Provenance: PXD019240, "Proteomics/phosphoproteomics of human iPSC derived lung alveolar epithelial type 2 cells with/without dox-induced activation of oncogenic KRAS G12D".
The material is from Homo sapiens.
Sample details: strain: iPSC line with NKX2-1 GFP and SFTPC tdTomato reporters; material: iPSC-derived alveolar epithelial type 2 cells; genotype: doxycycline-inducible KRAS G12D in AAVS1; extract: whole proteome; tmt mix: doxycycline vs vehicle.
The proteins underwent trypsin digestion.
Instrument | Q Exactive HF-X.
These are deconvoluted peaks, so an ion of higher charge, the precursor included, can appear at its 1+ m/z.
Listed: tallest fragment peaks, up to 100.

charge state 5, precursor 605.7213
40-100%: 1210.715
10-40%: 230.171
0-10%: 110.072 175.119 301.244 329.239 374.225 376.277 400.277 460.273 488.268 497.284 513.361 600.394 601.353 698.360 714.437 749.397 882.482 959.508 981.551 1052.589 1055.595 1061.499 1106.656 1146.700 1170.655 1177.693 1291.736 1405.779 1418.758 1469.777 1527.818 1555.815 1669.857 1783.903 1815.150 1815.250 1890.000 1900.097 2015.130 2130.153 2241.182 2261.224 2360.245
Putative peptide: (tmt)-SGNLTEDDK(tmt)HNNAK(tmt)YAVSM(ox)AR
Est. probability: 0.90
PTMs: a TMT 6/10/11-plex tag on the N-terminus, a TMT 6/10/11-plex tag on K9, a TMT 6/10/11-plex tag on K14 and oxidation on M19
Chemical formula: C119[13C]12H213N34[15N]3O42S
Precursor error: -0.1 ppm
Explained intensity: 28%
Protein: Plastin-3 (PLS3, P13797)
Organism: Homo sapiens
What each peak is:
mz,ion
110.072,imm H
175.119,y1
230.171,cleaved tag
374.225,b2
460.273,a3
488.268,b3
601.353,b4
749.397,y7-CH4SO
1061.499,b8
1106.656,y8-CH4SO
1170.655,y8
1177.693,y9-CH4SO
1291.736,y10-CH4SO
1405.779,y11-CH4SO
1418.758,b9
1469.777,y11
1527.818,a10
1555.815,b10
1669.857,b11
1783.903,b12
1900.097,y13-CH4SO
2015.130,y14-CH4SO
2130.153,y15-CH4SO
2360.245,y17-CH4SO